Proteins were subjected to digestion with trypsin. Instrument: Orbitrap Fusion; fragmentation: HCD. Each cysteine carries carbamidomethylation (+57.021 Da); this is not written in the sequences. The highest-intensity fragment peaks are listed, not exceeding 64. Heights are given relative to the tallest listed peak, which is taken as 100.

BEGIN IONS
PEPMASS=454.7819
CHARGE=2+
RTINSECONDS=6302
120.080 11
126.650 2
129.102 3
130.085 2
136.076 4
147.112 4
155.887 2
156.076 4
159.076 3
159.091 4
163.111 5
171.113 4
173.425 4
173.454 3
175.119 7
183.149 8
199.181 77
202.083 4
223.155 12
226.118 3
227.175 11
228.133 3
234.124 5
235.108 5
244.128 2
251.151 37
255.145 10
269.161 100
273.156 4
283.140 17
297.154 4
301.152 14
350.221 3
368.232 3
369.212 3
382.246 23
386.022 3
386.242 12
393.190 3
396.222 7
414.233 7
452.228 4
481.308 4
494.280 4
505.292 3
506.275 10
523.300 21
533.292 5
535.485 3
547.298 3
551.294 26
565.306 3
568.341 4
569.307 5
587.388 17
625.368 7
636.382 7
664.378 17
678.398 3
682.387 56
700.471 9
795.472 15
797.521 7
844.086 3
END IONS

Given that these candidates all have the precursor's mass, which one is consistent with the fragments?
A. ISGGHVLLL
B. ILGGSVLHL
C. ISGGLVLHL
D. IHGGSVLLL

B, peptide ILGGSVLHL. Number of matched b and y ions: 4 for A, 8 for B, 4 for C and 5 for D.

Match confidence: very high
What each peak is: 171.113 -> LG internal, 199.181 -> a2, 202.083 -> GGS internal, 226.118 -> GSV-H2O internal, 227.175 -> b2, 228.133 -> LGG internal, 244.128 -> GSV internal, 251.151 -> y2-H2O, 269.161 -> y2, 301.152 -> GGSV internal, 350.221 -> VLH internal, 382.246 -> y3, 481.308 -> y4, 568.341 -> y5, 625.368 -> y6, 664.378 -> y7-H2O, 682.387 -> y7, 795.472 -> y8